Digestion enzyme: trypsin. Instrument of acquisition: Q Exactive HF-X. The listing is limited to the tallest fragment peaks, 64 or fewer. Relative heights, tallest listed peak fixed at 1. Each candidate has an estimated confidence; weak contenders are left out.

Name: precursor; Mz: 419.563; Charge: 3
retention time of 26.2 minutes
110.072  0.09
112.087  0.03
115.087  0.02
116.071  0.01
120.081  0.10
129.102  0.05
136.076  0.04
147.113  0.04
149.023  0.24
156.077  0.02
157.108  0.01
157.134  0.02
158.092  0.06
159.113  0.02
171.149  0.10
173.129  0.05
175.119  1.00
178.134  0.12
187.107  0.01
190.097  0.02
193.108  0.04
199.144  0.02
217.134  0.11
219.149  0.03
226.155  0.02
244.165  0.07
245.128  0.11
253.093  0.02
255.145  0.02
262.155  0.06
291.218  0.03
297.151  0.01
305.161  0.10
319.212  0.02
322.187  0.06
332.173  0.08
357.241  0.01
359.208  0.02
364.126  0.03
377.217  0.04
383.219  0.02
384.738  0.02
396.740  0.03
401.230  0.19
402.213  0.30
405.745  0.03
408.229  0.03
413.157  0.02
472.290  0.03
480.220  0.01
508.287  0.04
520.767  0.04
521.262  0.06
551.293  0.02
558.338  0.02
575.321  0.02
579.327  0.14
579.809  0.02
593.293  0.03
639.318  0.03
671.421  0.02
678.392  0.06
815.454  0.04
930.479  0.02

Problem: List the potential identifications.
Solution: VVQDHVASVFR (99%)

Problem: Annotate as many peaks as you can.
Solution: immonium H = 110.072 | immonium R-NH3 = 112.087 | immonium F = 120.081 | y1-H2O = 157.108 | y1-NH3 = 158.092 | SV-CO internal = 159.113 | a2 = 171.149 | y1 = 175.119 | SV internal = 187.107 | b2 = 199.144 | DH internal = 253.093 | y2-NH3 = 305.161 | y2 = 322.187 | y7++ = 408.229 | VQDH internal = 480.220 | y4 = 508.287 | y9-H2O++ = 520.767 | y9-NH3++ = 521.262 | y5 = 579.327 | y6 = 678.392 | y7 = 815.454 | y8 = 930.479

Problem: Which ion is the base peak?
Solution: Assignment for m/z 175.119: y1, i.e. the last residue (R), charge 1+.

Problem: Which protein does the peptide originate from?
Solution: SnoaL-like domain-containing protein (Rv0333, O33273, Mycobacterium tuberculosis), residues 94 to 104.

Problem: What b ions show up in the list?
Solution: b2.

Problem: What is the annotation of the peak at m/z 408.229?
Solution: The ion y7++ accounts for m/z 408.229: the last 7 residues (HVASVFR), charge 2+.